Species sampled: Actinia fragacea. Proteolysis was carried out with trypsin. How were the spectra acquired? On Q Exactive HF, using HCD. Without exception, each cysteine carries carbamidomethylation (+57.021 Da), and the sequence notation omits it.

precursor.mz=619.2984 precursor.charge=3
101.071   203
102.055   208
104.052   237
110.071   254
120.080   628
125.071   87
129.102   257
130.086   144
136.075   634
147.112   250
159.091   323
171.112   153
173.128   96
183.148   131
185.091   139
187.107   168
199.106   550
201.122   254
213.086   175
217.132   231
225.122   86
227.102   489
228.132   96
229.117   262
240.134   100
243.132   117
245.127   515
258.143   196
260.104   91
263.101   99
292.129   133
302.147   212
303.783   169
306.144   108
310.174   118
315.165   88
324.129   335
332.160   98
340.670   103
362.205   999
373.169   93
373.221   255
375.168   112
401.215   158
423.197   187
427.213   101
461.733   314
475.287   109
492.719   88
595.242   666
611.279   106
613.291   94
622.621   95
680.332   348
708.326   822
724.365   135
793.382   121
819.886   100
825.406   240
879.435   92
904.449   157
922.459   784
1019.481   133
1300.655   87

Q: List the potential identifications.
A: DAHVDGIPEPTIDWYK (99%)

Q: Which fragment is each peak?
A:
147.11  y1+
310.17  y2+
611.28  y4+
306.14  y4++
724.37  y5+
825.41  y6+
922.46  y7+
461.73  y7++
324.13  b3+
423.20  b4+
595.24  b6+
708.33  b7+
129.10  y1-H2O+
130.09  y1-NH3+
904.45  y7-H2O+
1300.66  y11-H2O+
680.33  a7+
613.29  prec-H2O+++
427.21  internal PTID
102.06  immonium E
110.07  immonium H
136.08  immonium Y
159.09  immonium W

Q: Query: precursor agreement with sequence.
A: By calculation the m/z is 619.3002, which means an error of -2.9 ppm.